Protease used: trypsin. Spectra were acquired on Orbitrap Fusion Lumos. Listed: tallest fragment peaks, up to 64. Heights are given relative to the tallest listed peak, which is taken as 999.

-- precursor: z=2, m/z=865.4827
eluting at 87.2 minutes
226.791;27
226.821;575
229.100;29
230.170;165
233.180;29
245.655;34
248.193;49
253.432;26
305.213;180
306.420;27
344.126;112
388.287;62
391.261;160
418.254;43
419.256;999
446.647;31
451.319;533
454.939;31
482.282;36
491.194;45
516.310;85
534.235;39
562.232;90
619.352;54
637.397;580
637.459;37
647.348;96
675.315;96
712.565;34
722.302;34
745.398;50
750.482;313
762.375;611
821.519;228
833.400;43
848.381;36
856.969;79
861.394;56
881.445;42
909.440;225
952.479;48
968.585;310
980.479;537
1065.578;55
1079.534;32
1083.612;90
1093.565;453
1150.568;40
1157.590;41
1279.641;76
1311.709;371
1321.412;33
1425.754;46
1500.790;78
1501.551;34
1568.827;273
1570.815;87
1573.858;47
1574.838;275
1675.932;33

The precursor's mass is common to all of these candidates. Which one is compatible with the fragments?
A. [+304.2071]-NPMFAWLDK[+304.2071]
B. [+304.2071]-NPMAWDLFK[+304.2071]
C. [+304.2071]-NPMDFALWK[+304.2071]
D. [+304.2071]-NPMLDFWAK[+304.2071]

Candidate C, [+304.2071]-NPMDFALWK[+304.2071].

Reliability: 0.99
Fragment ions:
229.100,internal PM
305.213,cleaved tag
344.126,internal PMD
391.261,a1
419.256,b1
451.319,y1
491.194,internal PMDF
516.310,b2
562.232,internal PMDFA
619.352,a3
637.397,y2
647.348,b3
675.315,internal PMDFAL
750.482,y3
762.375,b4
821.519,y4
856.969,precursor-NH3²⁺
881.445,a5
909.440,b5
952.479,a6
968.585,y5
980.479,b6
1083.612,y6
1093.565,b7
1279.641,b8
1311.709,y8